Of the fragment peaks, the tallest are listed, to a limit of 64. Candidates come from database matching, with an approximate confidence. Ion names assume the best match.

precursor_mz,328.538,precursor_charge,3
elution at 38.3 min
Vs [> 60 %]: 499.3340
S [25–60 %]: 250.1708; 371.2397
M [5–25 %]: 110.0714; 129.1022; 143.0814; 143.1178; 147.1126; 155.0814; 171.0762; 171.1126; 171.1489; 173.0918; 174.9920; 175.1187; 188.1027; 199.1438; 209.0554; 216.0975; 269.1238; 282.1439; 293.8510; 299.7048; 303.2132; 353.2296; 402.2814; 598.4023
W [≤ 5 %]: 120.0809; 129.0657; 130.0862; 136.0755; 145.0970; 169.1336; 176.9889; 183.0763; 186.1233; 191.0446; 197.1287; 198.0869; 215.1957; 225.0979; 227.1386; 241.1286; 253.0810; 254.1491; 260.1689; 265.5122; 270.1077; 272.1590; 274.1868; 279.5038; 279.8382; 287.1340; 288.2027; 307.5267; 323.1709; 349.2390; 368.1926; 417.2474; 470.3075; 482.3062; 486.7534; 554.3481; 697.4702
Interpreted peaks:
147.11  y1
303.21  y2
402.28  y3
499.33  y4
250.17  y4²⁺
598.40  y5
299.70  y5²⁺
697.47  y6
349.24  y6²⁺
216.10  b2
287.13  b3
129.10  y1-H2O
130.09  y1-NH3
482.31  y4-NH3
198.09  b2-H2O
269.12  b3-H2O
270.11  b3-NH3
368.19  b4-H2O
188.10  a2
143.12  int AV-CO
145.10  int TA-CO
155.08  int TA-H2O
169.13  int VP-CO
171.11  int AV
171.15  int VV-CO
173.09  int TA
197.13  int VP
199.14  int VV
254.15  int TAV-H2O
272.16  int TAV
353.23  int PVR
Assignment: NTAVVPVRK
Match confidence: very strong, 99%
Modified residues: none
Chemical formula: C43H78N14O12
Bond coverage: 7 of 8
Measured neutral mass: 982.592 Da
Order taken from the database: N1-T2

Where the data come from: Sample details: organism: microbial mat metagenome (Epsilon- and Gammaproteobacteria); material: filamentous microbial biofilm; setting: shallow-water marine gas vent, about 3 m depth; extract: total protein, Laemmli buffer and urea, in-gel trypsin digest; method: label-free nanoLC-MS/MS, C18, Q Exactive HF, data-dependent acquisition. The protease here was trypsin.